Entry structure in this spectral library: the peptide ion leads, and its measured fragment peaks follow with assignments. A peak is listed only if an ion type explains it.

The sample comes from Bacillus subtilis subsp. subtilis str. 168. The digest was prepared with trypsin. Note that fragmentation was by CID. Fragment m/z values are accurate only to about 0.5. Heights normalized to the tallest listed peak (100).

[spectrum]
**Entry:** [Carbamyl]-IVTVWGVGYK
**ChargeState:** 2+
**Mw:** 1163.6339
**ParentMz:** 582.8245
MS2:
256.23 [9] b2
310.21 [8] y2
339.21 [21] b3-H2O
356.96 [13] b3
367.26 [21] y3
438.27 [51] b4-H2O
456.21 [17] b4
466.23 [6] y4
523.27 [35] y5
573.76 [29] parent-H2O++
642.50 [10] b5
709.36 [100] y6
798.63 [10] b7
808.50 [20] y7
855.34 [10] b8
909.51 [34] y8
1008.67 [19] y9
1018.34 [13] b9
Estimated probability: 0.90